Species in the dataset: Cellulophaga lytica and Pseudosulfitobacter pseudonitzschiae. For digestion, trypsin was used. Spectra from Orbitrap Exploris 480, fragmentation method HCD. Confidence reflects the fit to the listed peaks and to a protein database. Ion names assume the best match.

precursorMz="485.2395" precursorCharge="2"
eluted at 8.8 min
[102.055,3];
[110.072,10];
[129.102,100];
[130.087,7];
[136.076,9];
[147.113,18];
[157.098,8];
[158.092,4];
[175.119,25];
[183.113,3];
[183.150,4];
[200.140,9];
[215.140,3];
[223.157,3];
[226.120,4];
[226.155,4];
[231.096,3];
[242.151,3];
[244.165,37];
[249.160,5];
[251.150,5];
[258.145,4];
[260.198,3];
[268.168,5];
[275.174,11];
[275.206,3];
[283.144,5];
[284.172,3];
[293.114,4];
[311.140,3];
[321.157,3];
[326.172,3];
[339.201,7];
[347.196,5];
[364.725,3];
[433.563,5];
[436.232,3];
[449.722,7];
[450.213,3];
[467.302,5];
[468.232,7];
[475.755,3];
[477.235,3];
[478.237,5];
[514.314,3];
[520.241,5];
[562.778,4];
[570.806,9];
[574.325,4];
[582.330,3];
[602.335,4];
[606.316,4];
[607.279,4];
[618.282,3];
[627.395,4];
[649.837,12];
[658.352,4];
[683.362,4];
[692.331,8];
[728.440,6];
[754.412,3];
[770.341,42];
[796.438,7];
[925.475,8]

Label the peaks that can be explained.
  147.113 y1
  347.196 y3
  478.237 y4
  607.279 y5
  770.341 y6
  449.722 y7^2
  200.140 b2
  129.102 y1-H2O
  130.087 y1-NH3
  258.145 y2-H2O
  183.113 b2-NH3
  102.055 imm(E)
  136.076 imm(Y)

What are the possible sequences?
AKYEMAEK (prob. 99%)

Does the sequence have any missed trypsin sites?
1, after K2.

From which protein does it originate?
Outer membrane assembly lipoprotein YfiO (Celly_3293, F0RF93, Cellulophaga lytica), residues 31 to 38.

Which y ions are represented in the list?
y1, y3, y4, y5, y6 and y7.